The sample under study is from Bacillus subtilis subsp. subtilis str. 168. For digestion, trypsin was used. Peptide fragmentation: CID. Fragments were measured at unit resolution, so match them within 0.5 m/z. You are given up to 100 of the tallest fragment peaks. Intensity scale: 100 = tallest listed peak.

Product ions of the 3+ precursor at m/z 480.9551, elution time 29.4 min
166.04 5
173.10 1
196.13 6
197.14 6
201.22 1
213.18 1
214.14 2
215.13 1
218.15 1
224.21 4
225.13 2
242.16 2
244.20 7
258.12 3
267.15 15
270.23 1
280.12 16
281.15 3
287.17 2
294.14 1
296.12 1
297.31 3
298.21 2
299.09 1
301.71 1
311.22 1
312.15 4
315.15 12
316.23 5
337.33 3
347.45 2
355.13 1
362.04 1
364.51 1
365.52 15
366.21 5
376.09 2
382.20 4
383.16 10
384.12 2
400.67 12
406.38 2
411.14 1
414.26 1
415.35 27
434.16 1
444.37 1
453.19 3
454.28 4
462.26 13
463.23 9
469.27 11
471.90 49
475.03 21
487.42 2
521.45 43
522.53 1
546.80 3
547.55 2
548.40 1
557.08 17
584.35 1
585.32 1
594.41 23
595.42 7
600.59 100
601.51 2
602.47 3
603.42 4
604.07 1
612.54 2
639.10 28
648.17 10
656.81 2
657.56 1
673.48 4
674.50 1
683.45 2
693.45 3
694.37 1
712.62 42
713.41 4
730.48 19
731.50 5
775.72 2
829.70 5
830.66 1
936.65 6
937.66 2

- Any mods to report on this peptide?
  No, none.

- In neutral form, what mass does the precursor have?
  The expression (m/z − 1.00728) × 3 evaluates to 1439.843 Da.

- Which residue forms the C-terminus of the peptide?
  K (lysine).

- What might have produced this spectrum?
  QISAVIVGADRIAK
Reliability: 99%

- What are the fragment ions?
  {"b(2)-H2O": 224.21, "b(3)-NH3": 312.15, "y(9)+++": 315.15, "y(6)++": 337.33, "y(7)++ or y(11)-H2O+++": 365.52, "b(4)-H2O": 382.20, "b(4)-NH3": 383.16, "b(4)-NH3 isotope": 384.12, "y(12)+++": 400.67, "y(8)++": 415.35, "y(9)++": 471.90, "prec-H2O+++": 475.03, "y(4)": 487.42, "y(10)++": 521.45, "y(11)++": 557.08, "b(6)-H2O": 594.41, "y(12)++": 600.59, "y(5)": 602.47, "b(13)-H2O++": 639.10, "b(13)++ or y(13)-H2O++": 648.17, "y(6)": 673.48, "y(6) isotope": 674.50, "b(7)-H2O": 693.45, "b(7)-H2O isotope": 694.37, "y(7)": 730.48, "y(7) isotope": 731.50}

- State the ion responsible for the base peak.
  The peak at m/z 600.59 is y(12)++: the last 12 residues (SAVIVGADRIAK), charge 2+.

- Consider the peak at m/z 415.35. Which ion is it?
  The annotation at m/z 415.35 is y(8)++, which stands for the last 8 residues (VGADRIAK), charge 2+.